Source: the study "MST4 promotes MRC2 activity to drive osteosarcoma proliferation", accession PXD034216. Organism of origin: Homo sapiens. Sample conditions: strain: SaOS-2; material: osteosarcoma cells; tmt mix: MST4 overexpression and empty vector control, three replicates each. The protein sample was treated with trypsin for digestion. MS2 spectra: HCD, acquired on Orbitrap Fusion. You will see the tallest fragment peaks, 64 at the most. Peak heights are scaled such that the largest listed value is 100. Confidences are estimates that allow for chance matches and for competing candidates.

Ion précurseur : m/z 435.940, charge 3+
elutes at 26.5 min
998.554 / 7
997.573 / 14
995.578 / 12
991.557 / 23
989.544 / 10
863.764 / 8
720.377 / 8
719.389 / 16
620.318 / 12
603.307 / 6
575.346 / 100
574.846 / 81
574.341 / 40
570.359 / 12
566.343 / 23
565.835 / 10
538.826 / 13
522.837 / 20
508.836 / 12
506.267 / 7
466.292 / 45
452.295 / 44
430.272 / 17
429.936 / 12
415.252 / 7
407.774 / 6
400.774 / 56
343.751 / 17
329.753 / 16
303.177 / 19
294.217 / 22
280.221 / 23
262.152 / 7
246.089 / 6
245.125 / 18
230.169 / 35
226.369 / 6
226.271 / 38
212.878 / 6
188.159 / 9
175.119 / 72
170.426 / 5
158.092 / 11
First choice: (+229.16)-K(+229.16)VNMISR
ID confidence: confident
Elemental formula: C51[13C]8H106N14[15N]2O14S
Monoisotopic mass: 1304.8004 Da
Bonds covered: 6 of 6
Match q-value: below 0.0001
What each peak is: 158.092 (y_1-NH3) | 175.119 (y_1) | 230.169 (intact tag) | 245.125 (y_2-NH3) | 262.152 (y_2) | 294.217 (b_1 2+) | 343.751 (b_2 2+) | 400.774 (b_3 2+) | 429.936 (precursor-H2O 3+) | 430.272 (precursor-NH3 3+) | 466.292 (b_4 2+) | 506.267 (y_4) | 522.837 (b_5 2+) | 566.343 (b_6 2+) | 620.318 (y_5) | 719.389 (y_6)